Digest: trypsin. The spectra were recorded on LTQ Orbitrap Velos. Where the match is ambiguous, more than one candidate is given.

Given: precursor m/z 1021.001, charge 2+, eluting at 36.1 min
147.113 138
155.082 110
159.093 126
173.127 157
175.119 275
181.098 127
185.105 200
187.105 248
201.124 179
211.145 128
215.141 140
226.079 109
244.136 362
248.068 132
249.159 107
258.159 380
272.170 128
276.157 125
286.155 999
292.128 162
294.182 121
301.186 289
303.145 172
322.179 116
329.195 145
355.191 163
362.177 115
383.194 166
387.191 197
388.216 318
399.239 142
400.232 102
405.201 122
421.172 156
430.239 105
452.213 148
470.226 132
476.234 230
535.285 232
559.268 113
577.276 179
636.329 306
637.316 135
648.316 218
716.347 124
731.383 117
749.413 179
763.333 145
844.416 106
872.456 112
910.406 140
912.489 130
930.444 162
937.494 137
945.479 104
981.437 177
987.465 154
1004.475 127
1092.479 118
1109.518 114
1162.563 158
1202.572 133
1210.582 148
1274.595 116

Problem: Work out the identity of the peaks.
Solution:
- y1, 147.113
- imm(W), 159.093
- a2, 258.159
- y2, 276.157
- b2, 286.155
- y3-H2O, 387.191
- b3, 399.239
- y3, 405.201
- int(YQE), 421.172
- y4, 476.234
- y5-H2O, 559.268
- y5, 577.276
- y6, 648.316
- y7, 763.333
- y8, 910.406
- y9, 981.437
- y10-NH3, 1092.479
- y10, 1109.518

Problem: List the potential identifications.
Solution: VWLYQELQAFDATAEEK
Posterior probability: 99%

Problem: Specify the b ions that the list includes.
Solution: b2 and b3.

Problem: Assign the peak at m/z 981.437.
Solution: It is y9 at m/z 981.437: the last 9 residues (AFDATAEEK), charge 1+.

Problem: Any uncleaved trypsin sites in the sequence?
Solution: None.

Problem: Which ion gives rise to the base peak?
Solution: It is b2 at m/z 286.155: the first 2 residues (VW), charge 1+.